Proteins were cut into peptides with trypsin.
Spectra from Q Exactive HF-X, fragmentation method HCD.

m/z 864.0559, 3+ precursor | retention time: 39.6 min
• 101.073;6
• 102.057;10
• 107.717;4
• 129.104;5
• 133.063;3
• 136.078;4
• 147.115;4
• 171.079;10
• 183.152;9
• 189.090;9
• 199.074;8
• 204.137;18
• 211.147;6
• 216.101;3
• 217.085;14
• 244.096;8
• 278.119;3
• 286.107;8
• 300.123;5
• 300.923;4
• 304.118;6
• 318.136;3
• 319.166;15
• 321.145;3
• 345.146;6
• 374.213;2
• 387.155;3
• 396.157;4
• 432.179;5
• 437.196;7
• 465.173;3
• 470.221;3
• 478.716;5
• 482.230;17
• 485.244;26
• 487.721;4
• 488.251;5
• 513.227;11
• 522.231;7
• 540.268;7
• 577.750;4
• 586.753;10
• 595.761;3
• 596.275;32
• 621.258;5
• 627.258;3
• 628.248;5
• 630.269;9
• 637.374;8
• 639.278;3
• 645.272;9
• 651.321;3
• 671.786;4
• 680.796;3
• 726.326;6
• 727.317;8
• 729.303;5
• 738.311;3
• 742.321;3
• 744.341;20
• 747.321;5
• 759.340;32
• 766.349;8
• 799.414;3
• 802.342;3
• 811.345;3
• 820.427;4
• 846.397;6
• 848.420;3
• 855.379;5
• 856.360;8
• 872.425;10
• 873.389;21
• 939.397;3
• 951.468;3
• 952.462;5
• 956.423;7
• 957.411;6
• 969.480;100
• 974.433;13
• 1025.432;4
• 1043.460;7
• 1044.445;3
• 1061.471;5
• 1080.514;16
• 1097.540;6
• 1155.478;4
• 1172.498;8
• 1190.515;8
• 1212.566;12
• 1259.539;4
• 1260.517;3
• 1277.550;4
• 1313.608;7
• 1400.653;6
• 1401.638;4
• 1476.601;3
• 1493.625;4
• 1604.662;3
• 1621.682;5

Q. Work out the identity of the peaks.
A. 147.115 y1, 204.137 y2, 319.166 y3, 482.230 y4, 596.275 y5, 759.340 y6, 872.425 y7, 969.480 y8, 485.244 y8^2, 1097.540 y9, 1212.566 y10, 1313.608 y11, 1400.653 y12, 216.101 b2, 645.272 b5, 744.341 b6, 873.389 b7, 437.196 b7^2, 974.433 b8, 487.721 b8^2, 1061.471 b9, 1190.515 b10, 595.761 b10^2, 1277.550 b11, 639.278 b11^2, 1493.625 b13, 747.321 b13^2, 1621.682 b14, 811.345 b14^2, 129.104 y1-H2O, 742.321 y6-NH3, 951.468 y8-H2O, 952.462 y8-NH3, 1080.514 y9-NH3, 540.268 y9-H2O^2, 199.074 b2-NH3, 627.258 b5-H2O, 628.248 b5-NH3, 726.326 b6-H2O, 727.317 b6-NH3, 855.379 b7-H2O, 856.360 b7-NH3, 956.423 b8-H2O, 957.411 b8-NH3, 478.716 b8-H2O^2, 1043.460 b9-H2O, 1044.445 b9-NH3, 522.231 b9-H2O^2, 1172.498 b10-H2O, 586.753 b10-H2O^2, 1259.539 b11-H2O, 1260.517 b11-NH3, 630.269 b11-H2O^2, 680.796 b12-H2O^2, 1476.601 b13-NH3, 738.311 b13-H2O^2, 1604.662 b14-NH3, 802.342 b14-H2O^2, 101.073 a1, 171.079 int(TS-H2O), 183.152 int(PL-CO), 189.090 int(TS), 211.147 int(PL), 217.085 int(SE), 244.096 int(DQ), 278.119 int(YN), 286.107 int(SES-H2O), 300.123 int(ETS-H2O), 304.118 int(SES), 318.136 int(ETS), 345.146 int(TDQ), 374.213 int(PLY), 432.179 int(STDQ), 651.321 int(PLYNY), 766.349 int(PLYNYD), 102.057 immonium E, 136.078 immonium Y

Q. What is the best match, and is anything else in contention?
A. QSHEYVETSESTDQPLYNYDGK, probability 99%

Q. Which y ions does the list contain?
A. y1, y2, y3, y4, y5, y6, y7, y8, y9, y10, y11 and y12.

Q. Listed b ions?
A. b2, b5, b6, b7, b8, b9, b10, b11, b13 and b14.

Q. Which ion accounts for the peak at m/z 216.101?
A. That's b2 at m/z 216.101, in other words the first 2 residues (QS), charge 1+.

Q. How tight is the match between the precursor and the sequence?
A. Computed m/z 864.0454, giving +12.2 ppm error.